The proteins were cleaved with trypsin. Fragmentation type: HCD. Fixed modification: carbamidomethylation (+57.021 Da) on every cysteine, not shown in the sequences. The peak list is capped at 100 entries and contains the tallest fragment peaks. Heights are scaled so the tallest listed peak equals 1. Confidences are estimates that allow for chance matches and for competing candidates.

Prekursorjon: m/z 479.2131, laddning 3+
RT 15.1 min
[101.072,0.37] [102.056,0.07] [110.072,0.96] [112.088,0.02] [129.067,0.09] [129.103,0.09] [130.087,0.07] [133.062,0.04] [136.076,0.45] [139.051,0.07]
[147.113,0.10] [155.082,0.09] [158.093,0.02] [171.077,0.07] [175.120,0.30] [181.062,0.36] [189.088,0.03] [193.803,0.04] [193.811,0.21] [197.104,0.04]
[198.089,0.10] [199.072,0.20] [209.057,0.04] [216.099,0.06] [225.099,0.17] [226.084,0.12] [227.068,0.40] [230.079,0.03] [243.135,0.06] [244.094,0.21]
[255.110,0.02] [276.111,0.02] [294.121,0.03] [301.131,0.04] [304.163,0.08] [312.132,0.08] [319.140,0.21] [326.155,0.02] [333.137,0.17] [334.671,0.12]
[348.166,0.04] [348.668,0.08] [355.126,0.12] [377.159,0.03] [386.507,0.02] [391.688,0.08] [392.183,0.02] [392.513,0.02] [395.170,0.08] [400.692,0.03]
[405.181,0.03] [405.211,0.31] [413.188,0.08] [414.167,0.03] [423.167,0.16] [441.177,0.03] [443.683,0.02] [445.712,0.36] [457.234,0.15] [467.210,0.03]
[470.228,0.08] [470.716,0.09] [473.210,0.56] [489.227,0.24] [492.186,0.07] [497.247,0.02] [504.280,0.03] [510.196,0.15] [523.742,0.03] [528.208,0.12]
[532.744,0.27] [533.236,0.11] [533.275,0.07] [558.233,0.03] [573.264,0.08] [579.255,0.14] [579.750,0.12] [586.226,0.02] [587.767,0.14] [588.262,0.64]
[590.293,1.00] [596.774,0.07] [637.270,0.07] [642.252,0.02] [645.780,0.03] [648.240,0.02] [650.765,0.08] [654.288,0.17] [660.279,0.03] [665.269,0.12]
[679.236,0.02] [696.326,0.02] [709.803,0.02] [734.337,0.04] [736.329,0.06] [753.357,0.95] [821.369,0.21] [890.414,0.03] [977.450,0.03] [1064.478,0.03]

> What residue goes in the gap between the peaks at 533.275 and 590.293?
Taking the difference yields 57.018, in agreement with glycine (G), residue mass 57.021.

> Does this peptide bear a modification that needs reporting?
Modifications to report: none.

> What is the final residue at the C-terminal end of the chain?
Residue: arginine (R).

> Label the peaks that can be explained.
y_1 (175.120), y_2 (304.163), y_3 (405.211), y_4 (533.275), y_5 (590.293), y_6 (753.357), y_7 (890.414), y_7^2+ (445.712), y_8 (977.450), y_8^2+ (489.227), y_9 (1064.478), y_9^2+ (532.744), y_10^2+ (596.774), y_11^2+ (654.288), b_2 (244.094), y_1-17 (158.093), y_5-17 (573.264), y_6-17 (736.329), y_9-18^2+ (523.742), y_10-18^2+ (587.767), y_10-17^2+ (588.262), y_11-17^2+ (645.780), b_2-18 (226.084), b_2-17 (227.068), b_3-17 (355.126), b_4-18 (441.177), b_5-18 (528.208), b_6-18 (665.269), b_6-18^2+ (333.137), a_1 (101.072), a_2 (216.099), precursor-18^3+ (473.210), int(SH-28) (197.104), int(SH) (225.099), int(SSH-18) (294.121), int(HY) (301.131), int(SSH) (312.132), imm. E (102.056), imm. H (110.072), imm. R-17 (112.088), imm. Y (136.076)

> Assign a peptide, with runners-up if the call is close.
QDQSSHYGQTER
Confidence in the match: 0.99
Also possible: none close

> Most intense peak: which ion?
The identity of the m/z 590.293 peak is y_5: the last 5 residues (GQTER), charge 1+.

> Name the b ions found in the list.
b2.

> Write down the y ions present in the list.
y1, y2, y3, y4, y5, y6, y7, y8, y9, y10 and y11.

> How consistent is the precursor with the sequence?
That is an error of +3.5 ppm, since the calculated m/z is 479.2114.